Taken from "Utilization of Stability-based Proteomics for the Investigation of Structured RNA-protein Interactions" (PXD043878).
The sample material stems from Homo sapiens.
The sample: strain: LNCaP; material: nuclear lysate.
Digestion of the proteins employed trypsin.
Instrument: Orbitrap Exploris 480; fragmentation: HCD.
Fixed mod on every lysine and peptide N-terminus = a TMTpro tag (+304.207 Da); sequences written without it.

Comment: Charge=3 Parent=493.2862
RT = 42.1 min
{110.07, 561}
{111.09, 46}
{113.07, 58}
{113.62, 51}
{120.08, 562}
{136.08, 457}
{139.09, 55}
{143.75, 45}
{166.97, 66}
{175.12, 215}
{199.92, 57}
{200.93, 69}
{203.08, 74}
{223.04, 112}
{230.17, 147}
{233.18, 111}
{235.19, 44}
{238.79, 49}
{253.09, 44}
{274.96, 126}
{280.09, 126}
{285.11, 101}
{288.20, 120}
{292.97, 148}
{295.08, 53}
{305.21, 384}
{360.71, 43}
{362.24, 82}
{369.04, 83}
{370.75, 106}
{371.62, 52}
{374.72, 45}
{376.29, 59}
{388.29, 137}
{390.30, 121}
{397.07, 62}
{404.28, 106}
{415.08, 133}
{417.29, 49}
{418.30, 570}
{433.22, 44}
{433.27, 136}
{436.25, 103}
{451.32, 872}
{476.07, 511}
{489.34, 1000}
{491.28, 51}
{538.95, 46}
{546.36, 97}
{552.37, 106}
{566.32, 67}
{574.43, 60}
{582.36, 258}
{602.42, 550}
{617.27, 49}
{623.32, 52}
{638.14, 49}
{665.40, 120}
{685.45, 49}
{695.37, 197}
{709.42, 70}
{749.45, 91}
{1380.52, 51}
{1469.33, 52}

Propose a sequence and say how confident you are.
LAIM[+15.9949]M[+15.9949]MK
ID confidence: 98%

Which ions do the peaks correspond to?
| m/z | ion |
|---|---|
| 305.21 | whole tag |
| 390.30 | a(1) |
| 418.30 | b(1) |
| 451.32 | y(1) |
| 489.34 | b(2) |
| 574.43 | a(3) |
| 582.36 | y(2) |
| 602.42 | b(3) |
| 665.40 | y(3)-CH4SO |
| 685.45 | b(4)-CH4SO |
| 749.45 | b(4) |

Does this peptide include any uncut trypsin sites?
None were missed.